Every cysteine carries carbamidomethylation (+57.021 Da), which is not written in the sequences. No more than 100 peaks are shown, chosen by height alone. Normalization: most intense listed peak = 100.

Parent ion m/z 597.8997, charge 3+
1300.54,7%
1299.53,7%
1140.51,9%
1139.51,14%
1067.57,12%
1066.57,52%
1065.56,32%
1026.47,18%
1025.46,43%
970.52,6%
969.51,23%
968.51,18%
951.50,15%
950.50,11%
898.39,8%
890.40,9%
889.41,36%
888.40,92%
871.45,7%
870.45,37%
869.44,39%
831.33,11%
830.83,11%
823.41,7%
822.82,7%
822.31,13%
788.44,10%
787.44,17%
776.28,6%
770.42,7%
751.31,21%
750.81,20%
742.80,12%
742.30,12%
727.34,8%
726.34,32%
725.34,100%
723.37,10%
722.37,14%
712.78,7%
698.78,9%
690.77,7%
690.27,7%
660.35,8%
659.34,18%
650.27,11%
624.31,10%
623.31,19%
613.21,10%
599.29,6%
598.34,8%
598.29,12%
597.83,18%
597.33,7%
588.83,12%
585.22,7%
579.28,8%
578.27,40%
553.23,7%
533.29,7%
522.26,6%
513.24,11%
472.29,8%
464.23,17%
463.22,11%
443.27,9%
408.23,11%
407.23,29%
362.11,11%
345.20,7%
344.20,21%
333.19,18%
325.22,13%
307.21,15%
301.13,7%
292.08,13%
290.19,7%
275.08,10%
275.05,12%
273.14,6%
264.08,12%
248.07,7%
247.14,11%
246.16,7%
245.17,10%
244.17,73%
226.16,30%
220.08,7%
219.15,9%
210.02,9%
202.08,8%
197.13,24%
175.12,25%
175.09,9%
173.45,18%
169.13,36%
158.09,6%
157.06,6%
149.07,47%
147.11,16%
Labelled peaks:
- 175.12: y1 +R
- 246.16: y2 +A
- 333.19: y3 +S
- 464.23: y4 +M
- 578.27: y5 +N
- 725.34: y6 +F
- 888.40: y7 +Y
- 1025.46: y8 +H
- 513.24: y8(2+)
- 1139.51: y9 +N
- 1299.53: y10 +C
- 650.27: y10(2+)
- 750.81: y12(2+) +SN
- 830.83: y13(2+) +C
- 292.08: b2 +MC
- 158.09: y1-NH3
- 698.78: y11-NH3(2+)
- 742.30: y12-NH3(2+)
- 822.31: y13-NH3(2+)
- 264.08: a2
- 362.11: internal-CSN
- 579.28: y5+i
- 726.34: y6+i
- 727.34: y6+2i
- 742.80: y12-NH3(2+)+i
- 751.31: y12(2+)+i
- 822.82: y13-NH3(2+)+i
- 831.33: y13(2+)+i
- 889.41: y7+i
- 890.40: y7+2i
- 1026.47: y8+i
- 1140.51: y9+i
- 1300.54: y10+i
Leading candidate: MCSNCNHYFNMSAR - almost certain, 99%
Molecular formula: C71H106N24O23S4
Precursor error: +1.5 ppm
Share of listed intensity explained: 40%
Bond coverage: 12 of 13
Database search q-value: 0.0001
Protein's organism: Fusobacterium nucleatum
Measured neutral mass: 1790.677 Da
Stretches of unproven order: S3-N4

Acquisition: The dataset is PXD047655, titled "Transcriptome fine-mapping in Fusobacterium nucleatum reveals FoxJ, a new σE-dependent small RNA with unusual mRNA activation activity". The origin of the sample is Fusobacterium nucleatum subsp. nucleatum ATCC 23726. Recorded for this sample: strain: ATCC 23726; material: cells; genome: NZ_CP028109.1. The protease here was trypsin. Instrument and fragmentation method: Orbitrap Fusion, HCD.